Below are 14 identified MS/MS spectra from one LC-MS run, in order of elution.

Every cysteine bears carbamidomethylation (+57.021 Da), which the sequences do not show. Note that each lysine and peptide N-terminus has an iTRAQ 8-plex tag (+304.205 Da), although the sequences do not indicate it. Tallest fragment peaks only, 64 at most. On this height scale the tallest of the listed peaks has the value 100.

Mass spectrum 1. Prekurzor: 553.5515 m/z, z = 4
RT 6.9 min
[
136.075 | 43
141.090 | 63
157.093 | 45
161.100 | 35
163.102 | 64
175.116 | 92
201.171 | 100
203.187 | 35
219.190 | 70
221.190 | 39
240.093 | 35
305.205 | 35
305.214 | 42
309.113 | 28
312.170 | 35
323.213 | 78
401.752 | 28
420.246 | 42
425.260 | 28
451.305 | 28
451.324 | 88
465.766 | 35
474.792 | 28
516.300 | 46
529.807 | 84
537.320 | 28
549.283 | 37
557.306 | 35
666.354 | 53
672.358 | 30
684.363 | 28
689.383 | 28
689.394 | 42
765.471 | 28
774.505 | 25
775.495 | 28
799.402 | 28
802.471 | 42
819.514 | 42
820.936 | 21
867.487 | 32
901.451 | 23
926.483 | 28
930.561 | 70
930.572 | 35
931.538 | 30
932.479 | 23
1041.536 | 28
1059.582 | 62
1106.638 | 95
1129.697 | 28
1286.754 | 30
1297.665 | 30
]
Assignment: RGGNLQQVQQNQMLHR
Assignment confidence: probable, 90%
Chemical formula: C84[13C]7H155N34[15N]O27S
Bonds covered: 8 of 15
Peaks accounted for:
* 175.116 = y1
* 312.170 = y2
* 401.752 = b5^2
* 425.260 = y3
* 465.766 = b6^2
* 529.807 = b7^2
* 549.283 = prec-17^4
* 672.358 = b4-17
* 684.363 = y5
* 689.394 = b4
* 802.471 = b5

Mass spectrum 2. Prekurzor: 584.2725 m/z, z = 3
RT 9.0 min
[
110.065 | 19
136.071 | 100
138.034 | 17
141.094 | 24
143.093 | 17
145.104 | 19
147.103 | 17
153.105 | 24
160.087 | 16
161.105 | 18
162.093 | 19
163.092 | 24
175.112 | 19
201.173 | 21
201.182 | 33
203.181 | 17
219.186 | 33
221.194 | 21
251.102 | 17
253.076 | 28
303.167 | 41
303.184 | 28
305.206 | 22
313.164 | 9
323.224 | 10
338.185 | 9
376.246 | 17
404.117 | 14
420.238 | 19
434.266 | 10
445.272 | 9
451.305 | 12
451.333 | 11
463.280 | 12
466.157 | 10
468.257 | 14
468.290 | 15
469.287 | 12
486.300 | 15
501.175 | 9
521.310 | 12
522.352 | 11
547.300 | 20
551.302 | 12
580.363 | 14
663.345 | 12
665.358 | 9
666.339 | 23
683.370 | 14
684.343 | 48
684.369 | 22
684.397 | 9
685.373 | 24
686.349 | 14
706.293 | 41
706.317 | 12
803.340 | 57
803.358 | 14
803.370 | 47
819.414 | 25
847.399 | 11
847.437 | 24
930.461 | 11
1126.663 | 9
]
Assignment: YTDYTPCQDQR
Assignment confidence: probable, 90%
Chemical formula: C67[13C]7H111N20[15N]O26S
Bonds covered: 4 of 10
Peaks accounted for:
* 666.339 = b3-18
* 684.343 = b3
* 706.293 = y5
* 803.340 = y6
* 819.414 = a4
* 847.399 = b4
* 930.461 = b5-18

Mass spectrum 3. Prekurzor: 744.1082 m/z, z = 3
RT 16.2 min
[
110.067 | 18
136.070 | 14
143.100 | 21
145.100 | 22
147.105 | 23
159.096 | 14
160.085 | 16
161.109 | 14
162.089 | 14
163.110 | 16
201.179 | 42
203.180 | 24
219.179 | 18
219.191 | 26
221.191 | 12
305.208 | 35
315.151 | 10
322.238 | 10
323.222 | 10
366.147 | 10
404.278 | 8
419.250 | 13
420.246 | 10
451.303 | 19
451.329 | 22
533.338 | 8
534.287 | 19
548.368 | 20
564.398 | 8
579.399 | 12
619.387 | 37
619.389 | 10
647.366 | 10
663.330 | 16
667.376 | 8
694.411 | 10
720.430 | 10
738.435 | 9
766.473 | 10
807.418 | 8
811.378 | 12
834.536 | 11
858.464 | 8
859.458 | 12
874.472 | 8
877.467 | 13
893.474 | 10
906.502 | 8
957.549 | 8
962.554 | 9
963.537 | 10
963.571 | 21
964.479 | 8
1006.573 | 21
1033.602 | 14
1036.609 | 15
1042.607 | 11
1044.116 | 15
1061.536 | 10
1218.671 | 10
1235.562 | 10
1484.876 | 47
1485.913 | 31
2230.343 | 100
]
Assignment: NDELTVEELKK
Assignment confidence: probable, 90%
Chemical formula: C77[13C]21H168N23[15N]3O31
Bonds covered: 4 of 10
Peaks accounted for:
* 419.250 = b1
* 534.287 = b2
* 619.387 = y5-17^2
* 663.330 = b3
* 738.435 = prec-17^3
* 859.458 = b5-18
* 877.467 = b5

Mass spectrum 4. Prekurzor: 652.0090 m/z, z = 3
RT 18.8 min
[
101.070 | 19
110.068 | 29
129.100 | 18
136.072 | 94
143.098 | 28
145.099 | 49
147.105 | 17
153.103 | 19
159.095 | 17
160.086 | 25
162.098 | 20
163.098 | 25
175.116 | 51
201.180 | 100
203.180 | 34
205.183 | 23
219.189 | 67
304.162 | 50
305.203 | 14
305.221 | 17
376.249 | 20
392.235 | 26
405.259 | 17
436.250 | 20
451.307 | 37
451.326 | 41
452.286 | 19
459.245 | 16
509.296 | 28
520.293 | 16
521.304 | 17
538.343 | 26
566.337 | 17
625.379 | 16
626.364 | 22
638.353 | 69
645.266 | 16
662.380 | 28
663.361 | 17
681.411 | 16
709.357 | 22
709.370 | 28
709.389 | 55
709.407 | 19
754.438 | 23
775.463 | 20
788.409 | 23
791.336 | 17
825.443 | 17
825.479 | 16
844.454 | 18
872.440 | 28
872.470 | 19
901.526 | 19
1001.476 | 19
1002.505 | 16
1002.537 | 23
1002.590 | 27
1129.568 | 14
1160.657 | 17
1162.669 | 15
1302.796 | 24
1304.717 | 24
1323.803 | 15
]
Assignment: FGEAYEQAESSK
Assignment confidence: confident, 99%
Chemical formula: C72[13C]14H132N20[15N]2O29
Bonds covered: 11 of 11
Peaks accounted for:
* 101.070 = imm. Q
* 451.326 = y1
* 452.286 = b1
* 509.296 = b2
* 538.343 = y2
* 625.379 = y3
* 638.353 = b3
* 709.389 = b4
* 754.438 = y4
* 825.479 = y5
* 844.454 = a5
* 872.440 = b5
* 1001.476 = b6
* 1129.568 = b7

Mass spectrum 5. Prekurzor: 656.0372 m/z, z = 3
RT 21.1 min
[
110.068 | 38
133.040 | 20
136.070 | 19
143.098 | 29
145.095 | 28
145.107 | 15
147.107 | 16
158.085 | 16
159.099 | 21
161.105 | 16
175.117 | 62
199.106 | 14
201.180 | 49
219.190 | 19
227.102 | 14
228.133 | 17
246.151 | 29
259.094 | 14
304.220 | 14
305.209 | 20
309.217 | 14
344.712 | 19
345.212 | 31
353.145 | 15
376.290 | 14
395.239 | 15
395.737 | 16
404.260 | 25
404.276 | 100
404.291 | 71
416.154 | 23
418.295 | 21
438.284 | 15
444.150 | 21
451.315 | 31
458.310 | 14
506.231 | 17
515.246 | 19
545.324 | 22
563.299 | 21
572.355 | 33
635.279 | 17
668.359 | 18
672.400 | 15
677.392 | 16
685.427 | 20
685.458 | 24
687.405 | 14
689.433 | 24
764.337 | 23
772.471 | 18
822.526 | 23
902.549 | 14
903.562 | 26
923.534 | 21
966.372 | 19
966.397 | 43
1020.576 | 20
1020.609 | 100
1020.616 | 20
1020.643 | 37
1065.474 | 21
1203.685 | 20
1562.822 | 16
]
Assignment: VPEGCVPTHLNLVAR
Assignment confidence: confident, 99%
Chemical formula: C79[13C]7H144N25[15N]O24S
Bonds covered: 9 of 14
Peaks accounted for:
* 175.117 = y1
* 246.151 = y2
* 305.209 = intact tag
* 376.290 = a1
* 404.276 = b1
* 444.150 = int. PEGC
* 458.310 = y4
* 572.355 = y5
* 685.427 = y6
* 687.405 = b4
* 923.534 = y8
* 1020.609 = y9
* 1562.822 = y14

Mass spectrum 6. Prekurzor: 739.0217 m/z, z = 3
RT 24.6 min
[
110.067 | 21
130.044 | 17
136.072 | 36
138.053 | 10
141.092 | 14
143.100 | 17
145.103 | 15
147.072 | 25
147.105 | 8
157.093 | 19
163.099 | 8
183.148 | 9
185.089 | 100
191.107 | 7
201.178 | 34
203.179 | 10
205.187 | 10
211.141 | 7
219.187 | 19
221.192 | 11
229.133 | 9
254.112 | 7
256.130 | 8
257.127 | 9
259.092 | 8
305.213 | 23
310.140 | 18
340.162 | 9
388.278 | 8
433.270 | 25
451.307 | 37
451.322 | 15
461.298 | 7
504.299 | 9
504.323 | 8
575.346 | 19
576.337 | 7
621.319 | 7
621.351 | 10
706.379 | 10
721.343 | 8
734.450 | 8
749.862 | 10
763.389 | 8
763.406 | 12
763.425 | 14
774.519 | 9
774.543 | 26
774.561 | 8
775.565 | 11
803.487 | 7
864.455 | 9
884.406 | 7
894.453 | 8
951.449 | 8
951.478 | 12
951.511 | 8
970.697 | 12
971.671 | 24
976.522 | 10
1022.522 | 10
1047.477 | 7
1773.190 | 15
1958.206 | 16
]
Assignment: QAAMGMGAPNQHLMYYQ
Assignment confidence: probable, 90%
Chemical formula: C89[13C]7H147N26[15N]O27S3
Bonds covered: 10 of 16
Peaks accounted for:
* 305.213 = intact tag
* 310.140 = y2
* 433.270 = b1
* 504.299 = b2
* 575.346 = b3
* 706.379 = b4
* 749.862 = b12^2
* 763.406 = b5
* 894.453 = b6
* 951.478 = b7
* 1022.522 = b8

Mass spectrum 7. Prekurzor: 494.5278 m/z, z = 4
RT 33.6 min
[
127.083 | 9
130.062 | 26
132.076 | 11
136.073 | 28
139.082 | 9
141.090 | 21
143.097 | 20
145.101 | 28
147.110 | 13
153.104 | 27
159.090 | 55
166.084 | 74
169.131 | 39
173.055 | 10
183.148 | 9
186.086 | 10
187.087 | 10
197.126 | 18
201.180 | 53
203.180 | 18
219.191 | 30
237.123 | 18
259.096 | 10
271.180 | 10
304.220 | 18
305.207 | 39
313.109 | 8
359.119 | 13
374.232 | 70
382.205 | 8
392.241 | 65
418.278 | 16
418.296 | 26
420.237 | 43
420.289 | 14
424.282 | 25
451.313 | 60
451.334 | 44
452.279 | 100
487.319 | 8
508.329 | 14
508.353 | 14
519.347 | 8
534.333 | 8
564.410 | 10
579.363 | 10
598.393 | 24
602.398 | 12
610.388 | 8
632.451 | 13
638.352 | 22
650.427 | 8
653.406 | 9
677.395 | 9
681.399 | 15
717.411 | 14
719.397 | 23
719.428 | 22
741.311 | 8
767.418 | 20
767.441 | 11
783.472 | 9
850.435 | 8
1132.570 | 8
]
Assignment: FWETQPVGQFK
Assignment confidence: confident, 99%
Chemical formula: C80[13C]14H139N21[15N]2O23
Bonds covered: 6 of 10
Peaks accounted for:
* 159.090 = imm. W
* 392.241 = y4^2
* 424.282 = a1
* 451.313 = y1
* 452.279 = b1
* 598.393 = y2
* 638.352 = b2
* 767.418 = b3
* 783.472 = y4
* 850.435 = b4-18

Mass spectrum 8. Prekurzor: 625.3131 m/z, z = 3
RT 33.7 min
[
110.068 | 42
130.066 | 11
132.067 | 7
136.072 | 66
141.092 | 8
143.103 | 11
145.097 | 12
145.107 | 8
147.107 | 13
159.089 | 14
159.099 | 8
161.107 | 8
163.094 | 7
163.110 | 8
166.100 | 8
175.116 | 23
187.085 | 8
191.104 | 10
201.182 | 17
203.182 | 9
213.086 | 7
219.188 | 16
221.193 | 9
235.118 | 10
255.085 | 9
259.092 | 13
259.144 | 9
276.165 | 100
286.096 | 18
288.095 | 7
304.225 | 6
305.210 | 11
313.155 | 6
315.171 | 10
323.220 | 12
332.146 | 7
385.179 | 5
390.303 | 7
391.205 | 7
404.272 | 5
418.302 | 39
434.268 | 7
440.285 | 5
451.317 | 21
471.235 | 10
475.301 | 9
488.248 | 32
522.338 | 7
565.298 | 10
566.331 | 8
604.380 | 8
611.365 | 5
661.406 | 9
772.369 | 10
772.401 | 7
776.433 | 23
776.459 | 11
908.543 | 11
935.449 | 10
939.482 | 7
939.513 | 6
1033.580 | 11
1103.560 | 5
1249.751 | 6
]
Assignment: LWGDYYFHPDTR
Assignment confidence: confident, 99%
Chemical formula: C82[13C]7H120N21[15N]O23
Bonds covered: 10 of 11
Peaks accounted for:
* 110.068 = imm. H
* 159.089 = imm. W
* 175.116 = y1
* 259.144 = y2-17
* 276.165 = y2
* 313.155 = y5^2
* 390.303 = a1
* 418.302 = b1
* 488.248 = y4
* 604.380 = b2
* 661.406 = b3
* 772.369 = y6
* 776.433 = b4
* 935.449 = y7
* 939.482 = b5

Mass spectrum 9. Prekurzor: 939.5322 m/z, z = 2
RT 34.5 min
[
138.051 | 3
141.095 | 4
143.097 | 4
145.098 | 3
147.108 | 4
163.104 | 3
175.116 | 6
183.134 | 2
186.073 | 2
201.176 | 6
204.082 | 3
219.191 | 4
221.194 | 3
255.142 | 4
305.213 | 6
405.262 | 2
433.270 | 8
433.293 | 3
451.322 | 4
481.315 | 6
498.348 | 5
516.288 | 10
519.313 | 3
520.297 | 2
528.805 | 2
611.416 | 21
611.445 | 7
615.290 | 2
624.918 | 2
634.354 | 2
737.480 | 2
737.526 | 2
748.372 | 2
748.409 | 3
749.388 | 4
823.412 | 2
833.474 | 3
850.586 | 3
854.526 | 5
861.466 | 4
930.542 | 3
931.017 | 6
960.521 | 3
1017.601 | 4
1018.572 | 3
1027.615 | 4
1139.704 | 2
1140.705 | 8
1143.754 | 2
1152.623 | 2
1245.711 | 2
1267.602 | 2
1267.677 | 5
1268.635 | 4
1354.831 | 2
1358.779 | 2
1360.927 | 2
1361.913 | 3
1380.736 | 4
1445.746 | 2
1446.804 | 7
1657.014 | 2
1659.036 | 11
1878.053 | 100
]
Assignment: QSNNIYGADIPLLR
Assignment confidence: confident, 99%
Chemical formula: C76[13C]7H136N23[15N]O25
Bonds covered: 9 of 13
Peaks accounted for:
* 175.116 = y1
* 433.270 = b1
* 481.315 = y4-17
* 498.348 = y4
* 520.297 = b2
* 611.416 = y5
* 634.354 = b3
* 748.372 = b4
* 833.474 = a5
* 854.526 = y8
* 861.466 = b5
* 931.017 = prec-17^2
* 1267.602 = b9
* 1445.746 = y13

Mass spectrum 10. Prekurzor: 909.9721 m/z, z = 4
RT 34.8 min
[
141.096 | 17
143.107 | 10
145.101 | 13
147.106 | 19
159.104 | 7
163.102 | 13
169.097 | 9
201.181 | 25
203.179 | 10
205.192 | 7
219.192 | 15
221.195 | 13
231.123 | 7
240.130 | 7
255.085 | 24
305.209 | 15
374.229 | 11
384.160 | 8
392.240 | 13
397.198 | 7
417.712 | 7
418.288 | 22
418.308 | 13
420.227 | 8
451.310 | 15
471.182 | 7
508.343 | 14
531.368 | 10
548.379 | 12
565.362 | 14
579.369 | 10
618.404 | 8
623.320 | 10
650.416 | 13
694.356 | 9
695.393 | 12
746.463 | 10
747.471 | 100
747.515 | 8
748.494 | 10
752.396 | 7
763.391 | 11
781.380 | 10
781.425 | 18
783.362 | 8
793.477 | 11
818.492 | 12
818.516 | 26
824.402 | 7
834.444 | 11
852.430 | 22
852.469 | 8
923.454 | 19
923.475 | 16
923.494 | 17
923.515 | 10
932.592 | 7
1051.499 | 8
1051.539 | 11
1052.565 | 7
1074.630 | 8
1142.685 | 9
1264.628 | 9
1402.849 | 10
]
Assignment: SSGSASAAQGSSQTGDAGLAFFSGSNALAPAAGK
Assignment confidence: probable, 90%
Chemical formula: C140[13C]14H246N44[15N]2O55
Bonds covered: 13 of 33
Peaks accounted for:
* 240.130 = int. APA
* 305.209 = intact tag
* 374.229 = y5^2
* 392.240 = b1
* 451.310 = y1
* 508.343 = y2
* 579.369 = y3
* 623.320 = b4
* 650.416 = y4
* 694.356 = b5
* 747.471 = y5
* 763.391 = b6-18
* 781.380 = b6
* 818.492 = y6
* 852.430 = b7
* 923.475 = b8
* 1051.539 = b9
* 1264.628 = b12-18

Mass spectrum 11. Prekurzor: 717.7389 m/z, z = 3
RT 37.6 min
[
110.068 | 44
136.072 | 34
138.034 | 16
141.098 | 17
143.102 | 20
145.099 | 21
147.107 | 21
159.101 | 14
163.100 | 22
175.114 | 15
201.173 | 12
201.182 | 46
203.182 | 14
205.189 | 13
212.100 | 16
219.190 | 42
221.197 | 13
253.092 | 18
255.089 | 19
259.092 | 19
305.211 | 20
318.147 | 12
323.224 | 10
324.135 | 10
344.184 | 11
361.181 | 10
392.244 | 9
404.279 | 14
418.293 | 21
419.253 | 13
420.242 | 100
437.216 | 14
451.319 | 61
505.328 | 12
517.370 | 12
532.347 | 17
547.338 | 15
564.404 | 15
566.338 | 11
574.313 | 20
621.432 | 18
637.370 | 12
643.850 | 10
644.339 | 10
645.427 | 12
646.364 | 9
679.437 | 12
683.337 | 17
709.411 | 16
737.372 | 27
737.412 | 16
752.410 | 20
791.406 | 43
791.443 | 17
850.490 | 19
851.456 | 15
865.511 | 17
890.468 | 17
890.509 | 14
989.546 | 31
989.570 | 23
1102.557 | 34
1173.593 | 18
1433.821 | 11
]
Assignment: DPGYIHDALMIGLK
Assignment confidence: confident, 99%
Chemical formula: C84[13C]14H159N23[15N]2O26S
Bonds covered: 9 of 13
Peaks accounted for:
* 318.147 = int. PGY
* 324.135 = int. HDA
* 392.244 = a1
* 420.242 = b1
* 437.216 = int. IHDA
* 451.319 = y1
* 564.404 = y2
* 574.313 = b3
* 621.432 = y3
* 643.850 = b9^2
* 737.372 = b4
* 1102.557 = b7
* 1173.593 = b8

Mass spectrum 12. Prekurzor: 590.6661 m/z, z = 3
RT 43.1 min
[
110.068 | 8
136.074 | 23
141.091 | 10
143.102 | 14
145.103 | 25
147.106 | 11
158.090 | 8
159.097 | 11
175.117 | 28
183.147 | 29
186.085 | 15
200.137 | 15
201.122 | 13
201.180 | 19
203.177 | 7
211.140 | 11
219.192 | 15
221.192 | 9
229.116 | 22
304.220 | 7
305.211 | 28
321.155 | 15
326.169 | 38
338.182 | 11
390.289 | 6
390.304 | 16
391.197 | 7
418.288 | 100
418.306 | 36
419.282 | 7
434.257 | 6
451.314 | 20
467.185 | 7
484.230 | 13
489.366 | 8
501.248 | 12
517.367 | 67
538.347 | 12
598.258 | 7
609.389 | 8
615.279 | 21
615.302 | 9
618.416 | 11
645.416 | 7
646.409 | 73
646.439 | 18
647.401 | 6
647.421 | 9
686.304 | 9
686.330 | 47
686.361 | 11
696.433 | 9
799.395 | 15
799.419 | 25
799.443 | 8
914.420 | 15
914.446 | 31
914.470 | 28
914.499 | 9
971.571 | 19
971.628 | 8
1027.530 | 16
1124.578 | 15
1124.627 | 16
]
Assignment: LVEPLDIANYYR
Assignment confidence: confident, 99%
Chemical formula: C75[13C]7H128N19[15N]O23
Bonds covered: 10 of 11
Peaks accounted for:
* 136.074 = imm. Y
* 158.090 = y1-17
* 175.117 = y1
* 305.211 = intact tag
* 321.155 = y2-17
* 326.169 = int. VEP
* 338.182 = y2
* 390.304 = a1
* 489.366 = a2
* 501.248 = y3
* 517.367 = b2
* 598.258 = y4-17
* 615.279 = y4
* 618.416 = a3
* 646.409 = b3
* 686.330 = y5
* 799.419 = y6
* 914.446 = y7
* 971.571 = b6
* 1027.530 = y8
* 1124.578 = y9

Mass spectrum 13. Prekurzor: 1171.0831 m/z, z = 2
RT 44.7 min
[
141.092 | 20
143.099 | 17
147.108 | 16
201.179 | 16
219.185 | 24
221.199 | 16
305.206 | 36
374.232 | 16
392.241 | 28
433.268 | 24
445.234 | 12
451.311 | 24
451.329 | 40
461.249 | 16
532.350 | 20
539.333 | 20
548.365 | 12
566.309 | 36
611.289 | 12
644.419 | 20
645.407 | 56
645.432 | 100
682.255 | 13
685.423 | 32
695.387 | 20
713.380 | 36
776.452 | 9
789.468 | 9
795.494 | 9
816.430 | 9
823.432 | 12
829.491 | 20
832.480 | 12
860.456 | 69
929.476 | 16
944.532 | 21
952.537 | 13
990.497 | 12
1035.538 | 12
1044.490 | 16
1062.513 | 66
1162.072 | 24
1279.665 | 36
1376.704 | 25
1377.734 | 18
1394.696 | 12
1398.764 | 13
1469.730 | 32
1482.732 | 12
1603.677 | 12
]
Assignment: SSSFFSDFGMDSGFSK
Assignment confidence: probable, 90%
Chemical formula: C91[13C]14H153N23[15N]2O33S
Bonds covered: 7 of 15
Peaks accounted for:
* 392.241 = b1
* 451.311 = y1
* 566.309 = b3
* 685.423 = y3
* 713.380 = b4
* 860.456 = b5
* 929.476 = b6-18
* 1044.490 = b7-18
* 1062.513 = b7
* 1162.072 = prec-18^2

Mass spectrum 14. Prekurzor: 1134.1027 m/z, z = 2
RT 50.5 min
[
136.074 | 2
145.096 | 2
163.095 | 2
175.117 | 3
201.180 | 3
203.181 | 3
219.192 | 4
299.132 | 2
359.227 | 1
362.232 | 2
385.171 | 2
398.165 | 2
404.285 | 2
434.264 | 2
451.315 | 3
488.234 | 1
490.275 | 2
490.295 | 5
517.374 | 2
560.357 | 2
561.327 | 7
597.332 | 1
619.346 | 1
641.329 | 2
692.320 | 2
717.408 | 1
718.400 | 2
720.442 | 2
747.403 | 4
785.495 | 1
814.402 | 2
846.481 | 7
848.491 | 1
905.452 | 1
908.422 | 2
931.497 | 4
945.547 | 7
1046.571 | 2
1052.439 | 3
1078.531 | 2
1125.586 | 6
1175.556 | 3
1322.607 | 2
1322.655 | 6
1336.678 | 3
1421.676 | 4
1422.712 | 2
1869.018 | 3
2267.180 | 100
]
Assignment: GQAWVVFEDVNSASNALR
Assignment confidence: confident, 99%
Chemical formula: C93[13C]7H155N28[15N]O31
Bonds covered: 9 of 17
Peaks accounted for:
* 175.117 = y1
* 362.232 = b1
* 490.295 = b2
* 561.327 = b3
* 747.403 = b4
* 814.402 = y8-18
* 846.481 = b5
* 931.497 = y9
* 945.547 = b6
* 1125.586 = prec-17^2
* 1175.556 = y11
* 1322.655 = y12
* 1336.678 = b9
* 1421.676 = y13

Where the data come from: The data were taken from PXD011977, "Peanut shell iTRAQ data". Sample source (organism): Arachis hypogaea. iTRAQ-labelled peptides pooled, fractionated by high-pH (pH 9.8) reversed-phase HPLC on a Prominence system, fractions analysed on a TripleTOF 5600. Recorded for this sample: run type: fraction series; material: shell; extract: high-pH reversed-phase peptide fraction; itraq channels: mixed treatment conditions. The protease here was trypsin. The measurements were made on TripleTOF 5600.